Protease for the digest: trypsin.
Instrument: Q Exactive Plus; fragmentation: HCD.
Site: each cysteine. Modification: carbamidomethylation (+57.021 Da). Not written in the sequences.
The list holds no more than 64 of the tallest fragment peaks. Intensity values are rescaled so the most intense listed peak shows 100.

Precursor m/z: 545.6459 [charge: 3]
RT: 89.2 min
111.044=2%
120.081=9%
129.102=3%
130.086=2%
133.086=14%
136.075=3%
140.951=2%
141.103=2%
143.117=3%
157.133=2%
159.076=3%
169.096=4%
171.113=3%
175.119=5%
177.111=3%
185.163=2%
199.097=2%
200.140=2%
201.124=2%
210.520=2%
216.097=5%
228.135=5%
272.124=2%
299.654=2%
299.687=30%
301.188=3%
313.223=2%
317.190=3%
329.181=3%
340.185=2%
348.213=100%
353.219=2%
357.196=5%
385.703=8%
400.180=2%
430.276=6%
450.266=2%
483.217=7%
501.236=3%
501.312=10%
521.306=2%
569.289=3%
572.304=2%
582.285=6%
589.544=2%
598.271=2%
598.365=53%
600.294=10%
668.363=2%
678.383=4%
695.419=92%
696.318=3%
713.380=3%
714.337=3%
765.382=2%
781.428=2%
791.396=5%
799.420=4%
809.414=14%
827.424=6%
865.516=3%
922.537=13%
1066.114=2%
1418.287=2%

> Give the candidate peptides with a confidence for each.
1. TGGLGDVLGGLPPALAAR	99%

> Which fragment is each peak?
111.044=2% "n/a"
120.081=9% "n/a"
129.102=3% "n/a"
130.086=2% "n/a"
133.086=14% "n/a"
136.075=3% "n/a"
140.951=2% "n/a"
141.103=2% "int(PA-CO)"
143.117=3% "int(GL-CO)"
157.133=2% "n/a"
159.076=3% "b2"
169.096=4% "int(PA)"
171.113=3% "int(GL)"
175.119=5% "y1"
177.111=3% "n/a"
185.163=2% "n/a"
199.097=2% "n/a"
200.140=2% "n/a"
201.124=2% "n/a"
210.520=2% "n/a"
216.097=5% "b3"
228.135=5% "int(GGL)"
272.124=2% "int(GDV)"
299.654=2% "n/a"
299.687=30% "y6 2+"
301.188=3% "a4"
313.223=2% "n/a"
317.190=3% "y3"
329.181=3% "b4"
340.185=2% "n/a"
348.213=100% "y7 2+"
353.219=2% "int(PALA)"
357.196=5% "n/a"
385.703=8% "n/a"
400.180=2% "n/a"
430.276=6% "y4"
450.266=2% "int(PPALA)"
483.217=7% "b6-H2O"
501.236=3% "n/a"
501.312=10% "y5"
521.306=2% "int(PPALAA)"
569.289=3% "n/a"
572.304=2% "a7"
582.285=6% "b7-H2O"
589.544=2% "n/a"
598.271=2% "n/a"
598.365=53% "y6"
600.294=10% "b7"
668.363=2% "n/a"
678.383=4% "y7-NH3"
695.419=92% "y7"
696.318=3% "n/a"
713.380=3% "b8"
714.337=3% "n/a"
765.382=2% "n/a"
781.428=2% "n/a"
791.396=5% "n/a"
799.420=4% "n/a"
809.414=14% "b10-H2O"
827.424=6% "b10"
865.516=3% "y9"
922.537=13% "y10"
1066.114=2% "n/a"
1418.287=2% "n/a"

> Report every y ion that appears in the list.
y1, y3, y4, y5, y6, y7, y9 and y10.

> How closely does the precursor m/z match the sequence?
The theoretical m/z is 545.6457, which gives an error of +0.4 ppm.